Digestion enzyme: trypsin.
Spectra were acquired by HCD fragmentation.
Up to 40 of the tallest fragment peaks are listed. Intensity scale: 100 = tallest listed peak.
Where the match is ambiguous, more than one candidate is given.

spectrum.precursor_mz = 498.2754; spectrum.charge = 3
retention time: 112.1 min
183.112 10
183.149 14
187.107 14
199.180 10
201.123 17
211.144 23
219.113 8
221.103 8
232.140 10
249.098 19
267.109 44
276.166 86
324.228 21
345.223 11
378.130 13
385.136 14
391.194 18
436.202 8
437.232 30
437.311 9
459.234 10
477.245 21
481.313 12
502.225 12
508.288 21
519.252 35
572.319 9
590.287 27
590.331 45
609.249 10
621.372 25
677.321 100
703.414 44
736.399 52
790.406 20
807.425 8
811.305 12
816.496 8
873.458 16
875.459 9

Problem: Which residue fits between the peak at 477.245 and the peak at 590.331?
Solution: The match is leucine or isoleucine (L/I): gap 113.086, residue mass 113.084.

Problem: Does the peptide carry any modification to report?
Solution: Nope.

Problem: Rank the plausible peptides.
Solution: EHPLILLSAQDTR - confident, 99%

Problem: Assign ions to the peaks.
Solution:
276.17,y2
391.19,y3
519.25,y4
590.29,y5
677.32,y6
790.41,y7
267.11,b2
477.25,b4
590.33,b5
703.41,b6
816.50,b7
502.23,y4-NH3
249.10,b2-H2O
459.23,b4-H2O
572.32,b5-H2O
183.11,internal LS-H2O
183.15,internal PL-CO
201.12,internal LS
211.14,internal PL
324.23,internal PLI
437.31,internal PLIL
Probably mixed in: KFDDIHDLYGIR [z=3] - y3 345.22, y4 508.29, y5 621.37, y6 736.40, y7 873.46